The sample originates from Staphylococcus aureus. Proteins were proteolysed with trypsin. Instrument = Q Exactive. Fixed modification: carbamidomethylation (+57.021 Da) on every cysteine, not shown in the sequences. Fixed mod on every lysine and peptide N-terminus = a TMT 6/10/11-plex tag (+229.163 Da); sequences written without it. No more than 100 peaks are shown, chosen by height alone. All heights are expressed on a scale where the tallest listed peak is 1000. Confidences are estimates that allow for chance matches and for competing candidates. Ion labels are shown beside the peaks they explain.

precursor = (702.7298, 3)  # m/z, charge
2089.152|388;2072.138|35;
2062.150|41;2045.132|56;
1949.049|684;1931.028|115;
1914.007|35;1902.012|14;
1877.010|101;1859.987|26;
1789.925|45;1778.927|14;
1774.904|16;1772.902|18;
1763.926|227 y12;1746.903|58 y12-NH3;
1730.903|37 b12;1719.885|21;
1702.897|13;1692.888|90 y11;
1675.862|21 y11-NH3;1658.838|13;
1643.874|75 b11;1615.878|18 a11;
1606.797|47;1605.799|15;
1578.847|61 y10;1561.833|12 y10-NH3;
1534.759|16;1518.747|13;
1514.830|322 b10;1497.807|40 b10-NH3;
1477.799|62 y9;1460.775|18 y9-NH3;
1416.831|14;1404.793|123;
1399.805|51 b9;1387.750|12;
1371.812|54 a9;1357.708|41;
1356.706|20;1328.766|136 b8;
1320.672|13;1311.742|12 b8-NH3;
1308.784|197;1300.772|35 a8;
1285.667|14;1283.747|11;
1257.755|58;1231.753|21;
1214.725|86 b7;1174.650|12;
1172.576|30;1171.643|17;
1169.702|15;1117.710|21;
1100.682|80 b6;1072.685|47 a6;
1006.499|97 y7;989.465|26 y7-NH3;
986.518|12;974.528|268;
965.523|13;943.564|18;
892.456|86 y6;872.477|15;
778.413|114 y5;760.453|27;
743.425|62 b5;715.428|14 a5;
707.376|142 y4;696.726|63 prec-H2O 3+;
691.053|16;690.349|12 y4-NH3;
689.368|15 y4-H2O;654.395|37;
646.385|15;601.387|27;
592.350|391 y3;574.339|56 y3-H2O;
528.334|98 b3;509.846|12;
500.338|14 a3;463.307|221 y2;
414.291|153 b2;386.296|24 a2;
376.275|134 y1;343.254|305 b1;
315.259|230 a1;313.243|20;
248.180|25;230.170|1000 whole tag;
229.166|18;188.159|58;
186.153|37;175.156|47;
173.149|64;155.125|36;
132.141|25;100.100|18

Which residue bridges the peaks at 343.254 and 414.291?
The spacing comes out at 71.037. That corresponds to alanine (A), residue mass 71.037.

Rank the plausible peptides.
IANTNKNNADESK
Estimated confidence: 0.99

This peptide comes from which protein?
Elastin-binding protein EbpS (ebpS, Q53630), residues 354 to 366 (not unique: other genes encoding it, 5).

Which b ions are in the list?
b1, b2, b3, b5, b6, b7, b8, b9, b10, b11 and b12.

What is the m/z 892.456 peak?
m/z 892.456 is identified as y6, representing the last 6 residues (NADESK), charge 1+.